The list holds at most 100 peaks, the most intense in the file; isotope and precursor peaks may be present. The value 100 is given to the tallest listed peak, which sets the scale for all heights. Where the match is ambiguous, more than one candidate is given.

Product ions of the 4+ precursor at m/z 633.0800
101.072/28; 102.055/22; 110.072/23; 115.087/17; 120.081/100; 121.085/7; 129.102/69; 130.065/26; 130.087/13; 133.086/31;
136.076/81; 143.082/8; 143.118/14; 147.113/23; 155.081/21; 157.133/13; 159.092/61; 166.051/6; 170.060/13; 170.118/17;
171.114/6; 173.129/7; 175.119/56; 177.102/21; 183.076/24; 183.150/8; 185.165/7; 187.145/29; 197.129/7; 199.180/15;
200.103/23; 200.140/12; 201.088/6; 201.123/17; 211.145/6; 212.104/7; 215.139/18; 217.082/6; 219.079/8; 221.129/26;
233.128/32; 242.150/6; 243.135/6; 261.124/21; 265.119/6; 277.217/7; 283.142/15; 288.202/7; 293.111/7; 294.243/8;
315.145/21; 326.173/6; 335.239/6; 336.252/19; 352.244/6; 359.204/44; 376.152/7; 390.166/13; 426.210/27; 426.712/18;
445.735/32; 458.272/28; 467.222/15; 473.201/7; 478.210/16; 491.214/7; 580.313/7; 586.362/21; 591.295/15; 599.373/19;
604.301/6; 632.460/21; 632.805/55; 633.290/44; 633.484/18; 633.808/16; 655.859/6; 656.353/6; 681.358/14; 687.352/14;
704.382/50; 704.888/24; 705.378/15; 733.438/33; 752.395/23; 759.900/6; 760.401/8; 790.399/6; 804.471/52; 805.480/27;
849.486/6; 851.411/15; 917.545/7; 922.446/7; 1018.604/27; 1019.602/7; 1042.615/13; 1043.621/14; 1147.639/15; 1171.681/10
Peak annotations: 175.119 is y1 | 359.204 is y3 | 458.272 is y4 | 586.362 is y5 | 733.438 is y6 | 804.471 is y7 | 917.545 is y8 | 1018.604 is y9 | 1147.639 is y10 | 655.859 is y11(2+) | 315.145 is b2 | 478.210 is b3 | 591.295 is b4 | 704.382 is b5 | 851.411 is b6 | 922.446 is b7 | 221.129 is y4-NH3(2+) | 759.900 is y13-H2O(2+) | 760.401 is y13-NH3(2+) | 687.352 is b5-NH3 | 115.087 is AA-CO internal | 143.082 is AA internal | 183.076 is AE-H2O internal | 187.145 is TI-CO internal | 197.129 is VP internal | 201.088 is AE internal | 215.139 is TI internal | 219.079 is M(ox)A internal | 261.124 is LM(ox) internal | 265.119 is YE-CO internal | 293.111 is YE internal | 390.166 is EPY internal | 491.214 is PYET internal | 604.301 is PYETI internal | 101.072 is imm(Q) | 102.055 is imm(E) | 120.081 is imm(F) | 136.076 is imm(Y) | 159.092 is imm(W) | 121.085 is imm(F)+i | 805.480 is y7+i | 1019.602 is y9+i
Potential peptides:
1) WQYLLM(ox)AAEPYETIAFKVPSR (confidence 99%)
Modifications: oxidation on M6 | Formula: C119H177N27O32S | Calculated monoisotopic mass: 2528.2774 Da | Explained intensity: 51% | Bond coverage: 16 of 20 | Source protein: Splicing factor 3A subunit 2 (SF3A2, Q15428) | Protein positions: 166-186 | Taxon: Homo sapiens

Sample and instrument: The sample was taken from Homo sapiens. Digested with trypsin. The peptide ions were fragmented by HCD.